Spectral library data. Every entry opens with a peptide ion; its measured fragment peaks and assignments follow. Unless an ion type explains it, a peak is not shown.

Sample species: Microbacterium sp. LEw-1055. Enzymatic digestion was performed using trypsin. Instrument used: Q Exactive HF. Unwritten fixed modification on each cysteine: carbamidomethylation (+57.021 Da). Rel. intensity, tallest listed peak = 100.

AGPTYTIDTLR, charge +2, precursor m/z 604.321
86.097 32 immonium L/I
127.087 26 internal-GP-CO
136.075 26 immonium Y
155.081 35 internal-GP
175.119 48 y1
288.204 25 y2
389.248 32 y3
718.408 100 y6
881.471 84 y7
982.518 27 y8
Probability correct: 99%

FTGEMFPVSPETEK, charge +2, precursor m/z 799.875
120.081 99 immonium F
129.102 12 y1-H2O
159.076 23 internal-TG
185.093 6 internal-SP
187.071 21 internal-GE
221.128 48 a2
227.102 6 internal-PE
231.113 11 b2-H2O
249.123 28 b2
276.156 6 y2
284.161 9 internal-PVS
318.112 10 internal-GEM
377.204 26 y3
419.157 7 internal-TGEM
435.188 12 b4
457.190 7 internal-PETE
510.260 8 internal-PVSPE
548.220 9 b5-H2O
585.283 7 y5-H2O
603.301 70 y5
690.333 43 y6
886.451 100 y8
1033.518 31 y9
Probability correct: 99%